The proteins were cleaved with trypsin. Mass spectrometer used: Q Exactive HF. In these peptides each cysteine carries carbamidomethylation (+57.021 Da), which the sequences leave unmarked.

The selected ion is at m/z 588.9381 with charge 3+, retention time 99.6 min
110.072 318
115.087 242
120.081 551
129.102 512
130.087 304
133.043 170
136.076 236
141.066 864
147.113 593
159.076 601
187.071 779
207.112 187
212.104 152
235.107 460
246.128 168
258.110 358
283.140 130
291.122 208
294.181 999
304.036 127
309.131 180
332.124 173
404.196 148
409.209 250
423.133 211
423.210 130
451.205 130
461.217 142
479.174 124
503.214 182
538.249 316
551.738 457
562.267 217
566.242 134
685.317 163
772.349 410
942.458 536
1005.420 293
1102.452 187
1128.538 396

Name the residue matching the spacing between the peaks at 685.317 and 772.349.
Measured gap 87.032 versus residue mass 87.032: a match to serine (S).

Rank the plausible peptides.
ADAAGNHWGISFEDFK - secure

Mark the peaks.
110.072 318 Imm-H
115.087 242 unknown
120.081 551 Imm-F
129.102 512 y1-H2O
130.087 304 y1-NH3
133.043 170 unknown
136.076 236 unknown
141.066 864 unknown
147.113 593 y1
159.076 601 a2
187.071 779 b2
207.112 187 internal SF-CO
212.104 152 unknown
235.107 460 internal SF
246.128 168 unknown
258.110 358 b3
283.140 130 unknown
291.122 208 unknown
294.181 999 y2
304.036 127 unknown
309.131 180 internal GNH
332.124 173 unknown
404.196 148 unknown
409.209 250 y3
423.133 211 unknown
423.210 130 unknown
451.205 130 unknown
461.217 142 unknown
479.174 124 internal SFED
503.214 182 unknown
538.249 316 y4
551.738 457 unknown
562.267 217 unknown
566.242 134 unknown
685.317 163 y5
772.349 410 y6
942.458 536 y8
1005.420 293 unknown
1102.452 187 unknown
1128.538 396 y9

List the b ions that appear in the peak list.
b2 and b3.

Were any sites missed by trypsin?
No.

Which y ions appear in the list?
y1, y2, y3, y4, y5, y6, y8 and y9.

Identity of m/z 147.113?
For m/z 147.113, the assignment is y1: the last residue (K), charge 1+.